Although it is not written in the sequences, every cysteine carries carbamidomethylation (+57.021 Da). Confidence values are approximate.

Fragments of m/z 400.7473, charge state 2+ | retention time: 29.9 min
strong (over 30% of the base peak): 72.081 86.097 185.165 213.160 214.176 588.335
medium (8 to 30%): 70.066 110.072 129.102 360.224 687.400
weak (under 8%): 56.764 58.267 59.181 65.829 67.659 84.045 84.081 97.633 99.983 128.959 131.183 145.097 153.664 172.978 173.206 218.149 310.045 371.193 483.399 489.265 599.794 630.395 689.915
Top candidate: LVVEAAAK
ID confidence: high
Modified residues: none
Chemical formula: C36H65N9O11
Calculated monoisotopic mass: 799.4804 Da
Error: -0.4 ppm
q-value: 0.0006
Residues whose order the peaks leave open: A7-K8
Marked peaks: 72.081 = imm. V, 84.045 = imm. E-H2O, 84.081 = imm. K-NH3, 86.097 = imm. L/I, 129.102 = y1-H2O, 185.165 = a2, 213.160 = b2, 218.149 = y2, 360.224 = y4, 371.193 = internal VEAA, 489.265 = y5, 588.335 = y6, 687.400 = y7

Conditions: The sample under study is from Cryptococcus neoformans VNI. Conditions of this sample: strain: clinical isolate 2807 (VNI); material: cytoplasmic protein extract of yeast cells; medium: minimal medium. The proteins had been digested by trypsin. Mass spectrometer used: Q Exactive HF.